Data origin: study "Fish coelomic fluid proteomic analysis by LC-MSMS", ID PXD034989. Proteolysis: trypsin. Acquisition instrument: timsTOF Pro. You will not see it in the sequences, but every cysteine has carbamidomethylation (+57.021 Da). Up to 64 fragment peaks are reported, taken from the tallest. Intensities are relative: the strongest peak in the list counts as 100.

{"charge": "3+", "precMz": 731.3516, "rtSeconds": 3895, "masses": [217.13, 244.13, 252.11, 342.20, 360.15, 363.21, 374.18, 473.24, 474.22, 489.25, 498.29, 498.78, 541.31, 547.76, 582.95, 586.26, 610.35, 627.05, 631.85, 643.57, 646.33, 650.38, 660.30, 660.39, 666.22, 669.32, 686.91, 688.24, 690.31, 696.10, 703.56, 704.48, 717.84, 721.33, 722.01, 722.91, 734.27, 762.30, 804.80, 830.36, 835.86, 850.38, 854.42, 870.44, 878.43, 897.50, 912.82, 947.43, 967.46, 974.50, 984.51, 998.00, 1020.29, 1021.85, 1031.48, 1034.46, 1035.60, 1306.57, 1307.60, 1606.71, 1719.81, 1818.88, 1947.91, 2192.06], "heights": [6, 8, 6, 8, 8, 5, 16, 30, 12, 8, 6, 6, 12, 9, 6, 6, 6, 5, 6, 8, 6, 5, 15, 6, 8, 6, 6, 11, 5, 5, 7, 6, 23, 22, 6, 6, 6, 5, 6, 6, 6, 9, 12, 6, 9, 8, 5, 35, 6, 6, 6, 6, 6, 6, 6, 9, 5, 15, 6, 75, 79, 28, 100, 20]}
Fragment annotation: y7 (721.33) | y8 +E (850.38) | y9 +P (947.43) | y9^2+ (474.22) | y10^2+ +F (547.76) | y12 +PD (1306.57) | y13^2+ +K (717.84) | y15 +GD (1606.71) | y16 +L (1719.81) | y17 +V (1818.88) | y18 +E (1947.91) | b3 +MIE (374.18) | b4 +V (473.24) | a2 (217.13) | internal-DK (244.13) | internal-IEV (342.20) | internal-PDF (360.15)
Shortlist: {"MIEVLGDKPDFPEGSSDDIK": "near certain, 99%"}
Formula: C95H150N22O35S
Monoisotopic mass: 2191.0355 Da
Precursor error: -1.1 ppm
Share of listed intensity explained: 60%
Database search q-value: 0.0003
Neutral mass: 2191.033 Da